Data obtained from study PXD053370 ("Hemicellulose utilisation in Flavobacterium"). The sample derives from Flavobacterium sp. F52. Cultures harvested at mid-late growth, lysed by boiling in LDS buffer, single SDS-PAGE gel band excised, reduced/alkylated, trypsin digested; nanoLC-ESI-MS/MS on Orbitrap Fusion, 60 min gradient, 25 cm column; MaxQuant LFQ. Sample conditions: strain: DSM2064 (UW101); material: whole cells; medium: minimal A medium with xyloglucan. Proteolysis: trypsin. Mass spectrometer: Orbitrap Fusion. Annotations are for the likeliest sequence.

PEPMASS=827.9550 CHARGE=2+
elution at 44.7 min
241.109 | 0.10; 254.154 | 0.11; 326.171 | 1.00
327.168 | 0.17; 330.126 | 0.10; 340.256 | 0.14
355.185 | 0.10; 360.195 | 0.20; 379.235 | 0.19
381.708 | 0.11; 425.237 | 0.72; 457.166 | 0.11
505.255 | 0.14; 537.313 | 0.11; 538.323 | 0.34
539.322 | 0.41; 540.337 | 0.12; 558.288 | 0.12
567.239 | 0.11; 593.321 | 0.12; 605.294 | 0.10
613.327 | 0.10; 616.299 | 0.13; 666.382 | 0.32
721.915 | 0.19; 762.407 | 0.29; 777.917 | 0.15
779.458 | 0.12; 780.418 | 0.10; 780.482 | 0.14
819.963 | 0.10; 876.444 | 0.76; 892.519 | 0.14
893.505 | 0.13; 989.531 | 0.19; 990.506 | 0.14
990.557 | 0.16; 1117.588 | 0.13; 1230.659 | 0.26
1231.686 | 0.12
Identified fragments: y6 762.407, y7 876.444, y8 989.531, y9 1117.588, y10 1230.659, y12^2+ 721.915, b3 326.171, b4 425.237, b5 538.323, b6 666.382, b7 779.458, b8 893.505, b9 990.557, internal PEELF 616.299
Best match: DPIVLQINPEELFK
ID confidence: 99%
Modified residues: none
Monoisotopic mass: 1653.8978 Da
Share of listed intensity explained: 57%
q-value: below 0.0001
Measured neutral mass: 1653.895 Da